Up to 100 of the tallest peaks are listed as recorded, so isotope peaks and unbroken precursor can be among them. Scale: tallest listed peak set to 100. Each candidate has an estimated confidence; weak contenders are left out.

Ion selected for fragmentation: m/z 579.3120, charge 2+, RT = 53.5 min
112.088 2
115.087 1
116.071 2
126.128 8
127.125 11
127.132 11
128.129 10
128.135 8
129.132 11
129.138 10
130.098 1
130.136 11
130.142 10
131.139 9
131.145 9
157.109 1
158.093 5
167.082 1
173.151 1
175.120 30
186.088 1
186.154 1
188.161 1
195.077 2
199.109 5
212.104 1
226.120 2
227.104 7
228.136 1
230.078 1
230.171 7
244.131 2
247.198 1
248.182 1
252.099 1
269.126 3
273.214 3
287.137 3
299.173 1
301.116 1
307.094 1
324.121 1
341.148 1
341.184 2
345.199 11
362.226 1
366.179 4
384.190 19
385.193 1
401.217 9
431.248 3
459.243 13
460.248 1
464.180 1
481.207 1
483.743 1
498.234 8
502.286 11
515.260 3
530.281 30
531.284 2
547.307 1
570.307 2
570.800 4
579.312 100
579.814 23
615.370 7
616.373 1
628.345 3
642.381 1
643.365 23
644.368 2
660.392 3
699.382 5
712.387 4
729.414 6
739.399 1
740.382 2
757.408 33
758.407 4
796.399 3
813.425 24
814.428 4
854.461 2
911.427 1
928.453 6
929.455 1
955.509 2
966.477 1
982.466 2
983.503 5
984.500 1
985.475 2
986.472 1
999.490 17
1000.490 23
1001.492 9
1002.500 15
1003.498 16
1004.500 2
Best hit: [+229.1629]-DNALNPER
Certainty: 0.99
Modifications: a TMT 6/10/11-plex tag on the N-terminus
Molecular formula: C45[13C]4H81N14[15N]O17
Matched intensity: 79%
Bond coverage: 7 of 7
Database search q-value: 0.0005
From protein: Pyruvate:ferredoxin oxidoreductase (Dhaf_0054, B8FY18)
Protein positions: 204-211
Fragment matches: 175.120 y1, 401.217 y3, 515.260 y4, 628.345 y5, 699.382 y6, 813.425 y7, 345.199 b1, 459.243 b2, 530.281 b3, 643.365 b4, 757.408 b5, 854.461 b6, 983.503 b7, 157.109 y1-H2O, 158.093 y1-NH3, 287.137 y2-NH3, 384.190 y3-NH3, 498.234 y4-NH3, 796.399 y7-NH3, 739.399 b5-H2O, 740.382 b5-NH3, 966.477 b7-NH3, 431.248 a2, 502.286 a3, 615.370 a4, 729.414 a5, 955.509 a7, 570.307 parent-H2O(2+), 570.800 parent-NH3(2+), 579.312 parent(2+), 186.088 internal-NA, 199.109 internal-PE-CO, 212.104 internal-NP, 227.104 internal-PE, 228.136 internal-LN, 299.173 internal-NAL, 341.148 internal-NPE, 112.088 imm R-NH3, 230.171 whole tag, 126.128 reporter ion, 127.125 reporter ion, 127.132 reporter ion, 128.129 reporter ion, 128.135 reporter ion, 129.132 reporter ion, 129.138 reporter ion, 130.136 reporter ion, 130.142 reporter ion, 131.139 reporter ion, 131.145 reporter ion, 385.193 y3-NH3 isotope, 460.248 b2 isotope, 531.284 b3 isotope, 579.814 parent(2+) isotope, 616.373 a4 isotope, 644.368 b4 isotope, 758.407 b5 isotope, 814.428 y7 isotope, 984.500 b7 isotope

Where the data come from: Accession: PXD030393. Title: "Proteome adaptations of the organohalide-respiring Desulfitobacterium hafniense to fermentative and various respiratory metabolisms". This one is from Desulfitobacterium hafniense DCB-2. Protein digestion was performed with trypsin. Precursors were fragmented using HCD; instrument: Orbitrap Fusion Lumos.